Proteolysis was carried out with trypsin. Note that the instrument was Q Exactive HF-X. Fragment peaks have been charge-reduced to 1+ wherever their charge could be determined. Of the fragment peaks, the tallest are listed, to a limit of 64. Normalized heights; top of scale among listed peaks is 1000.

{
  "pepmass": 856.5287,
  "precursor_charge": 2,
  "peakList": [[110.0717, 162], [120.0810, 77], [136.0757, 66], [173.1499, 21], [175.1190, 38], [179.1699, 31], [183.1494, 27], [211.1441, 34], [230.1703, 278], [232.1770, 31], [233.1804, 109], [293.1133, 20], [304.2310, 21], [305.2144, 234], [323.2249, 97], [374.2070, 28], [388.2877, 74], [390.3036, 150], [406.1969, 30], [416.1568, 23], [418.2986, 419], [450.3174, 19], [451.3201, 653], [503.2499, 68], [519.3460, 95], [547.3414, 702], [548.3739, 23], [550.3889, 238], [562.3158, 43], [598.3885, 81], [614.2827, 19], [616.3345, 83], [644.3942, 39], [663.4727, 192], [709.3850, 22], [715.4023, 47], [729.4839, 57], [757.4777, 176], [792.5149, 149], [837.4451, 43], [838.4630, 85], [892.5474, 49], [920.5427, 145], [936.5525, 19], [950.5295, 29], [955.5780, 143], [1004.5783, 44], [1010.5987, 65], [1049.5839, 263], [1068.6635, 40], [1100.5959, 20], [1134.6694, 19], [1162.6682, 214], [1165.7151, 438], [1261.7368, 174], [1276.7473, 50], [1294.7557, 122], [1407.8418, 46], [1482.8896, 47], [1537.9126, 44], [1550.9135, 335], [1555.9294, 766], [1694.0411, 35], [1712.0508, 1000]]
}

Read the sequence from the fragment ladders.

From precursor m/z 856.5287 and charge 2+, the neutral mass comes to 1711.043 Da.

y ladder from the C-terminus, baseline water + proton = 19.018:
y1 451.3201: +432.3023 = K(+304.21)
y2 550.3889: +99.0688 = V
y3 663.4727: +113.0838 = L/I
y4 792.5149: +129.0422 = E
y5 955.5780: +163.0631 = Y
y6 1068.6635: +113.0855 = L/I
y7 1165.7151: +97.0516 = P
y8 1294.7557: +129.0406 = E
MH+ exceeds the last y ion by 417.29, corresponding to L/I with the terminal +304.21

b series, read from the N-terminus, starting from a proton (1.007):
b1 418.2986: +417.2913 = L/I with the terminal +304.21
b2 547.3414: +129.0428 = E
b3 644.3942: +97.0528 = P
b4 757.4777: +113.0835 = L/I
b5 920.5427: +163.0650 = Y
b6 1049.5839: +129.0412 = E
b7 1162.6682: +113.0843 = L/I
b8 1261.7368: +99.0686 = V
Final b -> MH+ less water: 432.30 = K(+304.21)

Matched to [TMTpro]-LEPLYELVK[TMTpro], 1711.042 Da calc. The mass differences alone cannot distinguish L from I.

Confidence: 0.99
Fragment assignments:
136.0757 → imm Y
183.1494 → internal PL-CO
211.1441 → internal PL
293.1133 → internal YE
305.2144 → intact tag
374.2070 → internal PLY
390.3036 → a1
406.1969 → internal LYE
418.2986 → b1
451.3201 → y1
503.2499 → internal EPLY
519.3460 → a2
547.3414 → b2
550.3889 → y2
616.3345 → internal PLYEL
644.3942 → b3
663.4727 → y3
715.4023 → internal PLYELV
729.4839 → a4
757.4777 → b4
792.5149 → y4
892.5474 → a5
920.5427 → b5
955.5780 → y5
1049.5839 → b6
1068.6635 → y6
1134.6694 → a7
1162.6682 → b7
1165.7151 → y7
1261.7368 → b8
1276.7473 → y8-H2O
1294.7557 → y8
1712.0508 → prec